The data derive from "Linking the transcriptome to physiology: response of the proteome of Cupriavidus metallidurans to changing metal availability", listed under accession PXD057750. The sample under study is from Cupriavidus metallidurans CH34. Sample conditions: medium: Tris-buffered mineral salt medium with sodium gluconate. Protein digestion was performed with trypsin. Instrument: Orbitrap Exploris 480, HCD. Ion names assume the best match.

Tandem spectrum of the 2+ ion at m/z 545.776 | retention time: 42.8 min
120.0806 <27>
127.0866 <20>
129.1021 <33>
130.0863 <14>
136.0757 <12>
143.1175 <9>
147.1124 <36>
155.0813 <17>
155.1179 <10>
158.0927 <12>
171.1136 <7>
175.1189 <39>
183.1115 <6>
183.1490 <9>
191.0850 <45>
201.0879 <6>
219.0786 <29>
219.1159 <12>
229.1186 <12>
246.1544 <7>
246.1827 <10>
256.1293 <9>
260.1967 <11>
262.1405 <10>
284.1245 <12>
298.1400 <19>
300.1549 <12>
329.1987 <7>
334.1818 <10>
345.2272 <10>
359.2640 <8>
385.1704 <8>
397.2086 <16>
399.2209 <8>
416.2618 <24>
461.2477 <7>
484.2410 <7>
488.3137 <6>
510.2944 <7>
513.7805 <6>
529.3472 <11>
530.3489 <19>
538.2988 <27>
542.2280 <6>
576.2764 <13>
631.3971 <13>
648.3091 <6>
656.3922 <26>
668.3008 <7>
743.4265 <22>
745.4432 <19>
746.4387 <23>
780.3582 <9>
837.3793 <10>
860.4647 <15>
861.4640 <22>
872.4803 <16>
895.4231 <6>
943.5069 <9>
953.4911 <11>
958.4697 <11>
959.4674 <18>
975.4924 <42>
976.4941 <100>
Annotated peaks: y1-H2O at 129.1021, y1-NH3 at 130.0863, y1 at 147.1124, b2-CH4SO at 155.0813, a2 at 191.0850, b2 at 219.0786, internal-SPA at 256.1293, y2 at 260.1967, b3-CH4SO at 284.1245, internal-PAE at 298.1400, internal-AEV at 300.1549, y3 at 359.2640, internal-AESP at 385.1704, internal-PAEV at 397.2086, y4 at 488.3137, internal-PAEVL at 510.2944, y6 at 656.3922, y7 at 743.4265, y8 at 872.4803, y9 at 943.5069
Top candidate: M(ox)AESPAEVLK
Match confidence: firm, 99%
PTMs: oxidation on M1; Protein: oligopeptidase A (prlC, Q1LP49); Protein positions: 298-307; Residues the ladder does not order: P5-A6